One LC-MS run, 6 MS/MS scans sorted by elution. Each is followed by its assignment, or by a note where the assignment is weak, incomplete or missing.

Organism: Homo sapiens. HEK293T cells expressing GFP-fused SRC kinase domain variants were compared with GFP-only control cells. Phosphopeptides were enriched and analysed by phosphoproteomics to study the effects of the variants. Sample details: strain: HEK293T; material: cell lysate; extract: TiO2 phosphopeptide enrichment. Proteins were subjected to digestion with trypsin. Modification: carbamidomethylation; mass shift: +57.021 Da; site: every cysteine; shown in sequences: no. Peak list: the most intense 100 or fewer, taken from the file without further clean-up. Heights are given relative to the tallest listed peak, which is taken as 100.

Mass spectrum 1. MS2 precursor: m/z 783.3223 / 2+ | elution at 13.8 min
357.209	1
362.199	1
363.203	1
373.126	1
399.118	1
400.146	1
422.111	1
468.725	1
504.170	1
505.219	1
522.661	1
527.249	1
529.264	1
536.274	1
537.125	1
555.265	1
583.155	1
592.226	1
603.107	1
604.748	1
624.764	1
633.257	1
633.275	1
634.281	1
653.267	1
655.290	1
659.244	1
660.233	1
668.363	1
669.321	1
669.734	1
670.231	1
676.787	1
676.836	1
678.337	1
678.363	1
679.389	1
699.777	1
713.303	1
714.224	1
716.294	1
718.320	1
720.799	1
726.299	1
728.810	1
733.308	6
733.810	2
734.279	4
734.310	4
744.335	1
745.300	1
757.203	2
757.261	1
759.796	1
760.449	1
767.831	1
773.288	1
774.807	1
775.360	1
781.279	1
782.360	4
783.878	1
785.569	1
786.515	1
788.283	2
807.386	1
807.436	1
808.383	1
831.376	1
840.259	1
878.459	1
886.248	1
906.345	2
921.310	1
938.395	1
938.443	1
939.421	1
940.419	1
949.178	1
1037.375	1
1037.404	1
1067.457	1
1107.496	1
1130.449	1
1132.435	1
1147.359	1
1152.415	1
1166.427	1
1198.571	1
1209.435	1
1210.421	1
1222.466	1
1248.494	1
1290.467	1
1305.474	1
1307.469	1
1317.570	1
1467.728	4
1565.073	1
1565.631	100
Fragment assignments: 357.209 b3, 529.264 b5, 669.734 y11++, 670.231 y11++ isotope, 774.807 precursor-NH3++, 906.345 y7, 1037.375 y8, 1152.415 y9, 1209.435 y10, 1565.631 precursor
Proposed peptides:
  KVEGDMY(ph)ESANSR (prob. 60%)
  KVEGDMYES(ph)ANSR (prob. 15%)
  KVEGDMYESANS(ph)R (prob. 15%)
The site of the modification is ambiguous.

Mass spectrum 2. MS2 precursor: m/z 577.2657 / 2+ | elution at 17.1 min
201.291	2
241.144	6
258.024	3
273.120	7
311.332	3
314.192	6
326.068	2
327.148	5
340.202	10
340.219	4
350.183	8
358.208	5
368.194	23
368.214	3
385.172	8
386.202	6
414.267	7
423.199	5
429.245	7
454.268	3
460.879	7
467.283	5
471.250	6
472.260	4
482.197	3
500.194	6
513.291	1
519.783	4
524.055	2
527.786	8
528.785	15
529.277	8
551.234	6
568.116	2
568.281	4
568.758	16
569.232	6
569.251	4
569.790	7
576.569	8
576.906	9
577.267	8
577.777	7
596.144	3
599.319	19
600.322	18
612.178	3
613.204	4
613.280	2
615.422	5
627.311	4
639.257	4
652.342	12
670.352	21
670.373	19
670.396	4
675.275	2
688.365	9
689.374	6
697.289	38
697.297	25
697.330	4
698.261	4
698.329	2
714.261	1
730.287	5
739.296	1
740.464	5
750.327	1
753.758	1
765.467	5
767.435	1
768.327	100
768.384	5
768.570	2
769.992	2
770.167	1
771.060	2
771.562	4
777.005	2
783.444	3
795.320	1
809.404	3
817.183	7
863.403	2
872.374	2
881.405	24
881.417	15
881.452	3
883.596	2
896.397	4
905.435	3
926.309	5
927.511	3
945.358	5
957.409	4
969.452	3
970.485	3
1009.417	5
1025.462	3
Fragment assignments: 273.120 b4, 358.208 a5, 368.194 b5-H2O, 386.202 b5, 471.250 y5-H3PO4, 482.197 y4, 569.232 y5, 577.267 precursor++, 599.319 y7-H3PO4, 670.352 y8-H3PO4, 697.289 y7, 768.327 y8, 863.403 y9-H2O, 881.417 y9, 1025.462 y11
Proposed peptides:
  GAGSIAGASAS(ph)PK (prob. 95%)
  GAGSIAGAS(ph)ASPK (prob. 5%)
The site of the modification is ambiguous.

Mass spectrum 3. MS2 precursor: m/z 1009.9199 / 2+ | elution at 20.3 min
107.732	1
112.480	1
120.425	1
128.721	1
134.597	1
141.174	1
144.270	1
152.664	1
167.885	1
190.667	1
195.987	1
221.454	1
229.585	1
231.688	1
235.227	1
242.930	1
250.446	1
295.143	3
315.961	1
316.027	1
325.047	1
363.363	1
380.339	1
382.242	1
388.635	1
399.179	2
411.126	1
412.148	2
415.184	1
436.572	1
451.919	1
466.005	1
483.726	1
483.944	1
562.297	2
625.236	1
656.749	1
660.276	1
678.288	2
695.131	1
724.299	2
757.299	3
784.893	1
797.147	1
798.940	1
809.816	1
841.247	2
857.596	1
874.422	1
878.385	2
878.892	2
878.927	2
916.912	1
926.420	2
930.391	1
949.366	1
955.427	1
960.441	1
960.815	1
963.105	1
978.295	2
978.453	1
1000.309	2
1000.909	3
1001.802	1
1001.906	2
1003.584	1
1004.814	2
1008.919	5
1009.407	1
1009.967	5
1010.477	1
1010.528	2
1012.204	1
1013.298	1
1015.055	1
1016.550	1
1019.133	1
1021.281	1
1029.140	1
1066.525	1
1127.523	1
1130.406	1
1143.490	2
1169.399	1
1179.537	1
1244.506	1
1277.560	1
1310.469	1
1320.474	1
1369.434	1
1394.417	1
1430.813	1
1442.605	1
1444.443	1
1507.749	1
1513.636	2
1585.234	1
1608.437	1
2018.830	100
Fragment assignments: 295.143 b3-H3PO4, 660.276 b6-H2O, 678.288 b6, 926.420 y17++, 1000.909 precursor-H2O++, 1143.490 b11, 1244.506 y11, 1442.605 y13, 1513.636 y14, 2018.830 precursor
Proposed peptides:
  S(ph)PQLATPGSSHPGEEECR (prob. 90%)

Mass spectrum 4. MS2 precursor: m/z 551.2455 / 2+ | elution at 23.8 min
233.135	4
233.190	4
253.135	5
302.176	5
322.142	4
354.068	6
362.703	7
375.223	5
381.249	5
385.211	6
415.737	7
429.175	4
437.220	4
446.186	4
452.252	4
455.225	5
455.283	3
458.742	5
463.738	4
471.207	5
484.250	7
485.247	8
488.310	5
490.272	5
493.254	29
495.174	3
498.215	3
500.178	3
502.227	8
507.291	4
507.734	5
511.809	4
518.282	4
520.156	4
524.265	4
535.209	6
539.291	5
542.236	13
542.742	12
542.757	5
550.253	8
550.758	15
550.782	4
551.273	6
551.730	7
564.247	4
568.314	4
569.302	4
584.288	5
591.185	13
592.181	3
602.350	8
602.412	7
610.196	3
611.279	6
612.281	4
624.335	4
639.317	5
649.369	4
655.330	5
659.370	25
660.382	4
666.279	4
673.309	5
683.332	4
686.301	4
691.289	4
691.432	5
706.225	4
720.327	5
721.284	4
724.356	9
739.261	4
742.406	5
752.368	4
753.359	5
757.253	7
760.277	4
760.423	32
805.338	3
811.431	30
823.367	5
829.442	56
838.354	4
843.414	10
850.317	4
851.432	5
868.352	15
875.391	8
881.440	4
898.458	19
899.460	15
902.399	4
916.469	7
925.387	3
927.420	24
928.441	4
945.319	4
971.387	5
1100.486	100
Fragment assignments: 375.223 y3, 458.742 y9-H3PO4++, 488.310 y4, 507.734 y9++, 542.236 precursor-H2O++, 542.742 precursor-H2O++ isotope, 602.350 y5, 659.370 y6, 742.406 y7-H2O, 760.423 y7, 829.442 y8-H3PO4, 916.469 y9-H3PO4, 927.420 y8
Proposed peptides:
  SSS(ph)TGNLLDK (prob. 95%)

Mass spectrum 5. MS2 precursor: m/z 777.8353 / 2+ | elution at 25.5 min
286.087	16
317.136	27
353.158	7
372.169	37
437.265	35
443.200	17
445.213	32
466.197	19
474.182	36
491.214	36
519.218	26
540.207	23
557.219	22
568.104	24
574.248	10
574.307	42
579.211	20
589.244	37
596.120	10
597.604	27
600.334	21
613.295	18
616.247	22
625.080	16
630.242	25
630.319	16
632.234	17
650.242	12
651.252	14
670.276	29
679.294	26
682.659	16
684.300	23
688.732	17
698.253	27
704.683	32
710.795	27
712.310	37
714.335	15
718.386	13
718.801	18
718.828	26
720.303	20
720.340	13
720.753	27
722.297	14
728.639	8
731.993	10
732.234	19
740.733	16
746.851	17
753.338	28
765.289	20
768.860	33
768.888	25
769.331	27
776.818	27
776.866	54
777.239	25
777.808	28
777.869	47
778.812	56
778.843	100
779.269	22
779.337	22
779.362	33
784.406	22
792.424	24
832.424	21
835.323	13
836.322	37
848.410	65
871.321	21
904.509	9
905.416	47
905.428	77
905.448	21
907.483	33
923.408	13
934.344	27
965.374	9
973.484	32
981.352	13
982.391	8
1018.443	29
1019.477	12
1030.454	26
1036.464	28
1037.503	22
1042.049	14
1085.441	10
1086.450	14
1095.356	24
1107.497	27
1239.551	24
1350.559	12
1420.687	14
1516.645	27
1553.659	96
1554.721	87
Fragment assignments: 632.234 b6-H2O, 650.242 b6, 712.310 y14++, 720.340 y6, 769.331 precursor-NH3++, 784.406 y8-CH4SO, 835.323 b9, 848.410 y8, 905.428 y9, 1036.464 y10, 1107.497 y11
Proposed peptides:
  MGQMAMGGAM(ox)GINNR (prob. 90%)

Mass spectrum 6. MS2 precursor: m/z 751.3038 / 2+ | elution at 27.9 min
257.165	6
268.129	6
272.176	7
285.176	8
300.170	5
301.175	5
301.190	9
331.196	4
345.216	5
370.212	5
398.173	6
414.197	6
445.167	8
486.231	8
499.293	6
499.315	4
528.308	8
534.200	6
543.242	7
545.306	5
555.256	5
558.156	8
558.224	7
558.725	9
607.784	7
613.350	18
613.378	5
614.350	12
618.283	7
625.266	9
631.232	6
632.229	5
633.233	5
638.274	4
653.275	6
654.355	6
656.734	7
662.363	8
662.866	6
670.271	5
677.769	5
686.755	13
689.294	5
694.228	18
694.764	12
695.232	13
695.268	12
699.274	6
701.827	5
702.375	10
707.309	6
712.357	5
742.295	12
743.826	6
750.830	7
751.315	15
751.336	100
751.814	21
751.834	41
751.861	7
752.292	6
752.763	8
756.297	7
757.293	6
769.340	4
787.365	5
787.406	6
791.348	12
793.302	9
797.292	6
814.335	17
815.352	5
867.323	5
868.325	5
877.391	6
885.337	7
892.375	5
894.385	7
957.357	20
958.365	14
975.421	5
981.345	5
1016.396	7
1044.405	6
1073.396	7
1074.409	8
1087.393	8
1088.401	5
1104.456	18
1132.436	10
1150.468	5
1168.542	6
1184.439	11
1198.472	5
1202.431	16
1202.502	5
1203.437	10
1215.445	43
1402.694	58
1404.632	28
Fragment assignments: 272.176 a2, 300.170 b2, 301.190 y3, 370.212 y4-H3PO4, 486.231 b4, 694.764 y13++, 695.268 y13++ isotope, 742.295 precursor-H2O++, 756.297 y8, 787.365 y9-H3PO4, 815.352 b7-H2O, 867.323 y9-H2O, 868.325 y9-H2O isotope, 885.337 y9, 975.421 y11-H3PO4, 1016.396 y10, 1073.396 y11, 1074.409 y11 isotope, 1104.456 y12-H3PO4, 1184.439 y12-H2O, 1202.431 y12, 1203.437 y12 isotope
Proposed peptides:
  IWEGMESSGGS(ph)PGK (prob. 85%)
  IWEGMESS(ph)GGSPGK (prob. 10%)
The site of the modification is ambiguous.